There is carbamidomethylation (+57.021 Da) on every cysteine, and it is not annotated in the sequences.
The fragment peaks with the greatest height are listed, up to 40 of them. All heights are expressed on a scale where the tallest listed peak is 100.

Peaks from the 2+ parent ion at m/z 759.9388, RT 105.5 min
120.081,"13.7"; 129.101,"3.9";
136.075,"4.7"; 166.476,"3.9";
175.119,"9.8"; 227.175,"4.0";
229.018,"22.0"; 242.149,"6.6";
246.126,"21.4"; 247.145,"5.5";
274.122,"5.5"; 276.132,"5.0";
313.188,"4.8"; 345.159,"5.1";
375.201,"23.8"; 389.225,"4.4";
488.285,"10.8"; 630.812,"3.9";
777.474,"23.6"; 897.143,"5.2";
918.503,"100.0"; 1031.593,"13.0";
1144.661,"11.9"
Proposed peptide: VFQLLPSFPTLTR (0.90)
Modifications: none; Elemental formula: C73H115N17O18; Explained intensity: 65%; Backbone bonds with an ion: 5 of 12; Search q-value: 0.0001; From protein: Kinase suppressor of Ras 1 (KSR1, Q8IVT5); Position in protein: 296-308; Taxon: Homo sapiens; Observed mass: 1517.863 Da
Peaks accounted for:
120.081,"13.7" "immonium F"; 129.101,"3.9" "?";
136.075,"4.7" "?"; 166.476,"3.9" "?";
175.119,"9.8" "y1"; 227.175,"4.0" "int LL";
229.018,"22.0" "?"; 242.149,"6.6" "int QL";
246.126,"21.4" "?"; 247.145,"5.5" "b2";
274.122,"5.5" "?"; 276.132,"5.0" "int FQ";
313.188,"4.8" "?"; 345.159,"5.1" "?";
375.201,"23.8" "b3"; 389.225,"4.4" "?";
488.285,"10.8" "b4"; 630.812,"3.9" "?";
777.474,"23.6" "?"; 897.143,"5.2" "?";
918.503,"100.0" "y8"; 1031.593,"13.0" "y9";
1144.661,"11.9" "y10"

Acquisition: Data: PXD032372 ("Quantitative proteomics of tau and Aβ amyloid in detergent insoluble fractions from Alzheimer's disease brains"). Sample origin: Homo sapiens. Sample details: material: frontal cortex; clinical group: Alzheimer's disease. The peptides result from digestion with trypsin. Peptides were fragmented with HCD and the spectra were recorded on Orbitrap Eclipse.